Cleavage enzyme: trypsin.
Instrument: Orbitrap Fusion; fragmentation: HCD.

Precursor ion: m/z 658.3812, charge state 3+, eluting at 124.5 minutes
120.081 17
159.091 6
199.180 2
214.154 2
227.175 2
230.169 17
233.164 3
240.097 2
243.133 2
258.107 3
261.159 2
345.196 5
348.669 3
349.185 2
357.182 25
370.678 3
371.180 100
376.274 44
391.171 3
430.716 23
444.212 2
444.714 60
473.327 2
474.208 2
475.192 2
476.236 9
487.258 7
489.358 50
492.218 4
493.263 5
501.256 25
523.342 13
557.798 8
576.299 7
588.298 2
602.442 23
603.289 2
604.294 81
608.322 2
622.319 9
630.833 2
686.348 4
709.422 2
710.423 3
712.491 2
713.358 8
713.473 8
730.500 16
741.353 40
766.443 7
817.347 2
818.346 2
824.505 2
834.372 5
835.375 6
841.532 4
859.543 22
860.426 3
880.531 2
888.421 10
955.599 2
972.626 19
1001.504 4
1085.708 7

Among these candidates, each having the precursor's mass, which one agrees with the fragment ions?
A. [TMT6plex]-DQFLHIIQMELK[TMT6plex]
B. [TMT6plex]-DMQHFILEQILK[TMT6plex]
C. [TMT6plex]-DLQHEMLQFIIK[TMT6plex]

Option B, [TMT6plex]-DMQHFILEQILK[TMT6plex]. Per candidate, the matched b and y ions number 3 for A, 19 for B and 5 for C.

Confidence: firm
Identified fragments: 376.274 [y1] | 489.358 [y2] | 602.442 [y3] | 730.500 [y4] | 859.543 [y5] | 972.626 [y6] | 1085.708 [y7] | 345.196 [b1] | 476.236 [b2] | 604.294 [b3] | 741.353 [b4] | 371.180 [b4++] | 888.421 [b5] | 444.714 [b5++] | 1001.504 [b6] | 501.256 [b6++] | 557.798 [b7++] | 622.319 [b8++] | 686.348 [b9++] | 712.491 [y4-H2O] | 713.473 [y4-NH3] | 841.532 [y5-H2O] | 955.599 [y6-NH3] | 576.299 [a3] | 713.358 [a4] | 860.426 [a5] | 199.180 [int. IL-CO] | 227.175 [int. IL] | 233.164 [int. FI-CO] | 240.097 [int. EQ-H2O] | 243.133 [int. LE] | 258.107 [int. EQ] | 261.159 [int. FI] | 120.081 [immonium F] | 230.169 [intact tag]